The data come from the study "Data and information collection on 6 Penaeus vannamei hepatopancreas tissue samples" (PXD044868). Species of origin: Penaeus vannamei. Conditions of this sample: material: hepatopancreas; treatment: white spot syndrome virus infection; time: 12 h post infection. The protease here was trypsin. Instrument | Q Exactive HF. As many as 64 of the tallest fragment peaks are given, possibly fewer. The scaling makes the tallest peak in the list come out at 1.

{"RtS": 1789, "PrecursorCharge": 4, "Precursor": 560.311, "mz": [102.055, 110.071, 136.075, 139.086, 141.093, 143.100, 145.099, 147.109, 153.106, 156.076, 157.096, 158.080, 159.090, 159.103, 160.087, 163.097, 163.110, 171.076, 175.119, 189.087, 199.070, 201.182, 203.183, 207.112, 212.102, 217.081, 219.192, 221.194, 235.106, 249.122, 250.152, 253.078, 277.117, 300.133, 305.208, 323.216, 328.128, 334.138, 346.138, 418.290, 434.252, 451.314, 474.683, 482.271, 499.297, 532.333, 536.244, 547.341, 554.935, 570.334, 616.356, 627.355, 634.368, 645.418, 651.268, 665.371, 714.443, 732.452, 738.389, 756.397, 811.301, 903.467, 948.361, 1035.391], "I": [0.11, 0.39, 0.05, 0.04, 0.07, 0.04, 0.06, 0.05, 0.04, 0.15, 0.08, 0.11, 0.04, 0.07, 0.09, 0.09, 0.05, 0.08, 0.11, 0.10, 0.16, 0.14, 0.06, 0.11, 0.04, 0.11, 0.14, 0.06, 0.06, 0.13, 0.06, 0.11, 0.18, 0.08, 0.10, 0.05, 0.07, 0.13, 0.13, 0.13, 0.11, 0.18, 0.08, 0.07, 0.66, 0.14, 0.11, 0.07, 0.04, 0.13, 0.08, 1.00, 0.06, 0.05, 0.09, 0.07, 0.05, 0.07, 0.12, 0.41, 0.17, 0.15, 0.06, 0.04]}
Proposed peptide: (+304.21)-ELSFQSDEDK(+304.21)K(+304.21)
Confidence in the match: high
Calculated monoisotopic mass: 2237.2308 Da; Intensity explained: 10%; Observed mass: 2237.215 Da; Order not shown by the fragments: F4-Q5, S6-K10
Peaks accounted for:
imm. E: 102.055
cleaved tag: 305.208
b_1: 434.252
y_1: 451.314
b_2: 547.341
b_3-H2O: 616.356
b_3: 634.368
y_6++: 665.371